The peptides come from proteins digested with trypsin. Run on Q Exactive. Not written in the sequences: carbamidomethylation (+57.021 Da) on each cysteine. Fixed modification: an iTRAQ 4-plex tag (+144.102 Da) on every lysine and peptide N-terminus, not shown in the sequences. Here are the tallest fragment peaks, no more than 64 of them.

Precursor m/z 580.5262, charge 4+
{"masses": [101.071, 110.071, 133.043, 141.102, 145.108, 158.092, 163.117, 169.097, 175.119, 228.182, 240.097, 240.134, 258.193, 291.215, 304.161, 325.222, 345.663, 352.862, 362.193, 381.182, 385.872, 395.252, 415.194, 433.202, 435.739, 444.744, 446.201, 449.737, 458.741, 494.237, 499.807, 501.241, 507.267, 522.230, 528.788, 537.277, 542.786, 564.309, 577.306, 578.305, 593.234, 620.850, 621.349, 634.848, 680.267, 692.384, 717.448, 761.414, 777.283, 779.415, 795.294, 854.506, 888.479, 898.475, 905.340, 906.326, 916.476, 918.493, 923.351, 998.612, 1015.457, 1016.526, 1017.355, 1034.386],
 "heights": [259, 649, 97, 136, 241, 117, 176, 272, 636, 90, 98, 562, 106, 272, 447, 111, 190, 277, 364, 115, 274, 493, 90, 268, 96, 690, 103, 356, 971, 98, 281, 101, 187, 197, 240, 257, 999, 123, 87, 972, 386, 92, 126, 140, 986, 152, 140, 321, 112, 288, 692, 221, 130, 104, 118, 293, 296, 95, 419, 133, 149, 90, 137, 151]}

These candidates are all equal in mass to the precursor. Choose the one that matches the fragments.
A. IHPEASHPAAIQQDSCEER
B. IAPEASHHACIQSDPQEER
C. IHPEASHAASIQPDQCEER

Which one? A, IHPEASHPAAIQQDSCEER.

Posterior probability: 0.99
Identified fragments: imm(Q) (101.071); imm(H) (110.071); imm(C(cam)) (133.043); internal PA-CO (141.102); intact tag (145.108); y1-NH3 (158.092); internal PA (169.097); y1 (175.119); internal PAA (240.134); b1 (258.193); y2 (304.161); b9^3 (362.193); b10^3 (385.872); b2 (395.252); y3-H2O (415.194); y3 (433.202); b7-H2O^2 (449.737); b7^2 (458.741); b8^2 (507.267); internal PEASH (522.230); b9^2 (542.786); b10^2 (578.305); y4 (593.234); b4 (621.349); b11^2 (634.848); y5 (680.267); b5 (692.384); y6-H2O (777.283); b6 (779.415); y6 (795.294); a7 (888.479); y7-H2O (905.340); y7-NH3 (906.326); b7 (916.476); y7 (923.351); y8-NH3 (1034.386)